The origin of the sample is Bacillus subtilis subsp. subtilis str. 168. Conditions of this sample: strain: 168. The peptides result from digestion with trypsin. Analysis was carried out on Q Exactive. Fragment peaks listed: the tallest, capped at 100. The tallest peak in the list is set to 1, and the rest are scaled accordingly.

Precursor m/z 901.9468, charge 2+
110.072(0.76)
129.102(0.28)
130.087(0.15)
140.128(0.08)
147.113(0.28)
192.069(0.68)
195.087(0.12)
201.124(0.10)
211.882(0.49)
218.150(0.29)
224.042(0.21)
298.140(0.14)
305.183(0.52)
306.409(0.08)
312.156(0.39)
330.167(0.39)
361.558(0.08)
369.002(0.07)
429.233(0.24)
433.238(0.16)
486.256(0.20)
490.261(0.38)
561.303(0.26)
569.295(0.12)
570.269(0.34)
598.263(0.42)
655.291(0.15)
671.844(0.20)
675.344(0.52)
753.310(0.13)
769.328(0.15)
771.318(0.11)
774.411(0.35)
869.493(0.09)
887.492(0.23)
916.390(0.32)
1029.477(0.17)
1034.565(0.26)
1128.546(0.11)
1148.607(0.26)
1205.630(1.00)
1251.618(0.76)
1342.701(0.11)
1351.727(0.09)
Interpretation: ISEMHGNFIVNAGGASAK - 99%
Chemical formula: C77H123N23O25S
Backbone bonds with an ion: 15 of 17
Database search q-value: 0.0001
Order not fixed by the main ion series: I1-S2, G14-A15
Peak labels: immonium H (110.072); y1-H2O (129.102); y1-NH3 (130.087); y1 (147.113); internal-HG (195.087); b2 (201.124); y2 (218.150); y3 (305.183); b3-H2O (312.156); b3 (330.167); y5 (433.238); y6 (490.261); y7 (561.303); a5 (570.269); b5 (598.263); b6 (655.291); y14 2+ (671.844); y8 (675.344); b7 (769.328); y9 (774.411); y10-H2O (869.493); y10 (887.492); b8 (916.390); b9 (1029.477); y11 (1034.565); b10 (1128.546); y12 (1148.607); y13 (1205.630); y14 (1342.701)